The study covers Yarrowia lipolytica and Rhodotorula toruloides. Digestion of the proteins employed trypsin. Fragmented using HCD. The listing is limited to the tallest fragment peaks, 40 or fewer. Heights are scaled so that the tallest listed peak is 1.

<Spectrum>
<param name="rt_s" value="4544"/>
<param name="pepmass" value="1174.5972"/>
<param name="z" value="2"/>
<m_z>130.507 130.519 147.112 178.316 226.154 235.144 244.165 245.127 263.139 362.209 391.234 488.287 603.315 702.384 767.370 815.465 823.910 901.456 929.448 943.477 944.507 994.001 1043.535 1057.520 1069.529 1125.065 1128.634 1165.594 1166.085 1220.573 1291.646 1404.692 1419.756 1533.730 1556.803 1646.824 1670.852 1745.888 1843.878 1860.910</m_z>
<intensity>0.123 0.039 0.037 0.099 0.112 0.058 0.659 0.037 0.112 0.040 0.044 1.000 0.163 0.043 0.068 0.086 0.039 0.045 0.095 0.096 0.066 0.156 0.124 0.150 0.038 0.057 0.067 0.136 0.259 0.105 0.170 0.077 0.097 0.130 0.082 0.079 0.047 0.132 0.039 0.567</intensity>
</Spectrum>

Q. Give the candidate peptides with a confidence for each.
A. VYVTSQNHQYALELVDPFPK, 99%

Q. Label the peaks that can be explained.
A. 488.287 y4; 244.165 y2; 1860.910 b16; 1166.085 p-NH3++; 603.315 y5; 994.001 y17++; 1057.520 b9; 1165.594 p-H2O++; 1745.888 b15; 1533.730 b13; 1043.535 y18++; 263.139 b2; 226.154 y2-H2O; 1220.573 b10; 1419.756 y12; 943.477 y16++; 929.448 b8; 815.465 y7; 1556.803 y13; 1646.824 b14; 1404.692 b12; 767.370 b13++; 1128.634 y10; 944.507 y8; 235.144 a2; 1125.065 y19++; 1670.852 y14; 901.456 a8; 391.234 y3; 702.384 y6; 362.209 b3; 823.910 b14++; 1843.878 b16-NH3; 245.127 b2-H2O; 147.112 y1

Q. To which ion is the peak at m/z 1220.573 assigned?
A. mz=1220.573; ion=b10; description=the first 10 residues (VYVTSQNHQY), charge 1+

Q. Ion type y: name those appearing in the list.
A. y1, y2, y3, y4, y5, y6, y7, y8, y10, y12, y13, y14, y16, y17, y18 and y19.

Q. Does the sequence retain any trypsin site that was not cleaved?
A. None were missed.

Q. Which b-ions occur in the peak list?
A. b2, b3, b8, b9, b10, b12, b13, b14, b15 and b16.